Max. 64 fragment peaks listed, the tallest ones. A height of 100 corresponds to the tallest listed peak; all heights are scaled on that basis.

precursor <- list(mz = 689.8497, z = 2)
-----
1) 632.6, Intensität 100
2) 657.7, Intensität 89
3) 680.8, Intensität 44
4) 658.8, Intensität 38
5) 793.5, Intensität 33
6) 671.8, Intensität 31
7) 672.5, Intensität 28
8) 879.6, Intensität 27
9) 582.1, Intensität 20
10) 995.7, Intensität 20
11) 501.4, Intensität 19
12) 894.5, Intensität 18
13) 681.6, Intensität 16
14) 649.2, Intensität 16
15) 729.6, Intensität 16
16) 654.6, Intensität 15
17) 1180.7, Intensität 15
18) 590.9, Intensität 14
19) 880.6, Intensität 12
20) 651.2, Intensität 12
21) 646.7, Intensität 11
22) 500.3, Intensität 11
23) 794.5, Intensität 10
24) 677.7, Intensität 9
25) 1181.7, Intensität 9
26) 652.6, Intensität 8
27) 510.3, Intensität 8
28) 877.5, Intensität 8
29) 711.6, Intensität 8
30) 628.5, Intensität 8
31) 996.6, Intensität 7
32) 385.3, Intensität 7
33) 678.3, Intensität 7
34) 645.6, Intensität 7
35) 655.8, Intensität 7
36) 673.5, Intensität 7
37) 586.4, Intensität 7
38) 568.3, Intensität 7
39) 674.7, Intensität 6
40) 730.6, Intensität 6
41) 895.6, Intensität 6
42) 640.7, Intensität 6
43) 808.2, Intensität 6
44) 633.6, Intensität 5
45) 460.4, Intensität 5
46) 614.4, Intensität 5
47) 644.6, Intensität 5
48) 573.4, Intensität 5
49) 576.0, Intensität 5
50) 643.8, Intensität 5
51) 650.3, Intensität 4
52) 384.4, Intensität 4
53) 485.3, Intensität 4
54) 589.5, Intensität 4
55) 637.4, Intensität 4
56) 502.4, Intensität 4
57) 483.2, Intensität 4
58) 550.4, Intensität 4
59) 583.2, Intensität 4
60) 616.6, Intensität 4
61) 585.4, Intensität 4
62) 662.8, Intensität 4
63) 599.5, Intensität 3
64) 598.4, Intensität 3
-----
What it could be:
1. VVGQTTPE[+57.0215]SFEK	tentative
2. VVGQTTPESFE[+57.0215]K	speculative
Same sequence; the site is what is uncertain.
Identified fragments under the best match: {"p-H2O++": 680.8, "y6": 793.5, "y10-H2O++": 582.1, "y8": 995.7, "y7": 894.5, "y10": 1180.7, "y10++": 590.9, "y6 isotope": 794.5, "y10 isotope": 1181.7, "y4": 510.3, "y7-NH3": 877.5, "y8 isotope": 996.6, "b6": 586.4, "b6-H2O": 568.3, "y7 isotope": 895.6, "b4": 384.4, "b5": 485.3}

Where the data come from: The sample was sourced from Homo sapiens. Conditions of this sample: material: carotid atherosclerotic plaque tissue; clinical group: carotid atherosclerosis; method: SDS-PAGE in-gel tryptic digest, label-free LC-MS/MS; fraction: gel band 1. Digestion was done with trypsin. MS/MS fragmentation: CID. Low-resolution MS/MS; allow 0.5 m/z on fragment masses.